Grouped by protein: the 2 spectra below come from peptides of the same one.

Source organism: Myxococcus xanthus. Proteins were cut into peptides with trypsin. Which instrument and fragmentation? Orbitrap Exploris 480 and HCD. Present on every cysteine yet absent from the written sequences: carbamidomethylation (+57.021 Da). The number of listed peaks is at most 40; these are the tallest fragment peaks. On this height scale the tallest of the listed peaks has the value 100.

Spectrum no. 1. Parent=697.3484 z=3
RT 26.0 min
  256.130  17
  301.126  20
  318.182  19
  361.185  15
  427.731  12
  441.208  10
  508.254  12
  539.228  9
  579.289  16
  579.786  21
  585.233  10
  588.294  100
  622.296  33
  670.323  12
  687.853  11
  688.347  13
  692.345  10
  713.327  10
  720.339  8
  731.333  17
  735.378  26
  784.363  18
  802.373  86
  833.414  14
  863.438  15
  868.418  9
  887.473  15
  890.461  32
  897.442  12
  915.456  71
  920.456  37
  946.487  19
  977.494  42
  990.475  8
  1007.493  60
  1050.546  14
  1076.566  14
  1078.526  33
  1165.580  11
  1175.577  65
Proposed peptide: YHETSLALPASGQLNFGER
Reliability: 99%
Marked peaks:
int(PAS): 256.130
b2: 301.126
y3: 361.185
int(PASGQ): 441.208
y4: 508.254
y11-H2O++: 579.289
y11-NH3++: 579.786
y11++: 588.294
y5: 622.296
b6-H2O: 713.327
b6: 731.333
y6: 735.378
b7-H2O: 784.363
b7: 802.373
y7: 863.438
b8-H2O: 897.442
b8: 915.456
y8: 920.456
y9-NH3: 990.475
y9: 1007.493
y10: 1078.526
y11: 1175.577

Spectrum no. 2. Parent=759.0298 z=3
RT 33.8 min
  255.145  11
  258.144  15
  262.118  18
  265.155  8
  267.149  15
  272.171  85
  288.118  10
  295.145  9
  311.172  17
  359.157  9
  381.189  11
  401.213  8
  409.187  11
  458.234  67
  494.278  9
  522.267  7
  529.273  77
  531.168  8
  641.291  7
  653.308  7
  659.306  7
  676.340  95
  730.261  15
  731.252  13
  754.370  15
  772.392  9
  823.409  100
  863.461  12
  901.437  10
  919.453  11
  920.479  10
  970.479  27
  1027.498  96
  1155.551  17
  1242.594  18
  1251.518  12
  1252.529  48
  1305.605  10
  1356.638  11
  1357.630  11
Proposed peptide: AVSAEGGSLFNSQGFFFAGEPR
Reliability: 99%
Marked peaks:
y2-NH3: 255.145
b3: 258.144
int(FN): 262.118
int(FF-CO): 267.149
y2: 272.171
int(SAE): 288.118
int(FF): 295.145
b4-H2O: 311.172
y3: 401.213
y4: 458.234
y5: 529.273
b8-H2O: 641.291
b8: 659.306
y6: 676.340
b9-H2O: 754.370
y7: 823.409
b10-H2O: 901.437
b10: 919.453
y8: 970.479
y9: 1027.498
y10: 1155.551
y11: 1242.594
b14: 1305.605
y12: 1356.638
y12 isotope: 1357.630

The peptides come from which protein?
Lipoprotein (MXAN_0522, Q1DEY2).

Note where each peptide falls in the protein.
AVSAEGGSLFNSQGFFFAGEPR (358-379), YHETSLALPASGQLNFGER (392-410).

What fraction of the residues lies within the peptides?
Of the 548 residues in the protein, the peptides cover 41, or 7%.